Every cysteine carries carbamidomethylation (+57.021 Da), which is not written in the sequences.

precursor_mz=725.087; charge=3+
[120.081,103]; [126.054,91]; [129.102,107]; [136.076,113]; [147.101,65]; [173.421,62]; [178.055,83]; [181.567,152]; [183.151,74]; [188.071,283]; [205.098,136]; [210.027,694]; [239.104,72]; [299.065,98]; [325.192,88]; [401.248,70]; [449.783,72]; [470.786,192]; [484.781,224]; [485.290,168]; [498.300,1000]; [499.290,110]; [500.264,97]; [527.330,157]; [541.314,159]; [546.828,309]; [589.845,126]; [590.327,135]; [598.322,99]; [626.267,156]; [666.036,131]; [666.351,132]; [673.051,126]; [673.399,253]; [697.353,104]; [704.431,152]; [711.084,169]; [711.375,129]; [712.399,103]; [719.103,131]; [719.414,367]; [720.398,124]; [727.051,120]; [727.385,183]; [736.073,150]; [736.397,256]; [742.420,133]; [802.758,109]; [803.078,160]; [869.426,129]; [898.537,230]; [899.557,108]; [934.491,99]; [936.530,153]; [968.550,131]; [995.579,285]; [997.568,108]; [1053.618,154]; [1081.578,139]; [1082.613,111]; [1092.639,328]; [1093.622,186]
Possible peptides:
#1 RRPYLPGQLPPPPLYRPR (probable)
Formula: C102H161N31O22; Share of listed intensity explained: 35%; Bonds covered: 6 of 17; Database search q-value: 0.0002; Protein: Opiorphin prepropeptide (OPRPN, Q99935); Protein's organism: Homo sapiens; Stretches of unproven order: R1-Q8, L14-R18
Fragment annotation: 136.076 -> Imm-Y; 401.248 -> y6++; 484.781 -> b8++; 498.300 -> y8++; 541.314 -> b9++; 546.828 -> y9++; 589.845 -> b10++; 704.431 -> y5; 719.103 -> parent-H2O+++; 719.414 -> parent-NH3+++; 898.537 -> y7; 968.550 -> b8; 995.579 -> y8; 1092.639 -> y9

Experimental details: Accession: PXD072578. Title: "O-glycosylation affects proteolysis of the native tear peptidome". The sample is from Homo sapiens. Conditions of this sample: material: tear fluid; extract: endogenous peptides (10 kDa filtrate). Keep in mind that nobody digested this sample with a protease before measuring it. Fragmentation was carried out by HCD, with Orbitrap Eclipse as the instrument.